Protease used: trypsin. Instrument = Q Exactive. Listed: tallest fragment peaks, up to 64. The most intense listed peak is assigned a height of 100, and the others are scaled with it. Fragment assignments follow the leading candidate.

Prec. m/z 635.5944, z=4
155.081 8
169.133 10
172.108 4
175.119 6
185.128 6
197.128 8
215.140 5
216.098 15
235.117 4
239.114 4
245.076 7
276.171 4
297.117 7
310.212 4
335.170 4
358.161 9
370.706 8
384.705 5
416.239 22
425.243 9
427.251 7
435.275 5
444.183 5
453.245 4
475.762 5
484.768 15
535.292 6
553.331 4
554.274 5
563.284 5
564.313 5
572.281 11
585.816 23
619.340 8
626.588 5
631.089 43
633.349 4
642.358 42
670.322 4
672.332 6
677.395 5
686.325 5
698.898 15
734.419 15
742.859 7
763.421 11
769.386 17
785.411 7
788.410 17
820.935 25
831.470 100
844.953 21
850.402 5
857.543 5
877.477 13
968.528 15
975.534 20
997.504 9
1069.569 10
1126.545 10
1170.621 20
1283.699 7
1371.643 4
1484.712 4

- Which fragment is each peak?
  175.119 = y1 +R, 435.275 = y3 +FL, 564.313 = y4 +E, 677.395 = y5 +L, 734.419 = y6 +G, 831.470 = y7 +P, 416.239 = y7^2, 968.528 = y8 +H, 484.768 = y8^2, 1069.569 = y9 +T, 535.292 = y9^2, 1170.621 = y10 +T, 585.816 = y10^2, 1283.699 = y11 +L, 642.358 = y11^2, 698.898 = y12^2 +L, 763.421 = y13^2 +E, 820.935 = y14^2 +D, 877.477 = y15^2 +L, 975.534 = y17^2 +PV, 572.281 = b10^2, 475.762 = y8-H2O^2, 633.349 = y11-H2O^2, 297.117 = b3-H2O, 444.183 = b4-H2O, 670.322 = b6-NH3, 335.170 = b6-H2O^2, 769.386 = b7-NH3, 384.705 = b7-H2O^2, 997.504 = b9-NH3, 1126.545 = b10-NH3, 563.284 = b10-H2O^2, 172.108 = a2, 631.089 = p-H2O^4, 155.081 = internal PG, 169.133 = internal PV-CO, 197.128 = internal PV, 215.140 = internal LT, 235.117 = internal HP, 239.114 = internal TH, 245.076 = internal DE, 276.171 = internal FK, 310.212 = internal PVL, 358.161 = internal LDE, 453.245 = internal LTTH

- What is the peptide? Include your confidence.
  QADFKPVLDELLTTHPGLEFLR
Estimated probability: 0.99

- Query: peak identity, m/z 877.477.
  At m/z 877.477: y15^2, corresponding to the last 15 residues (LDELLTTHPGLEFLR), charge 2+.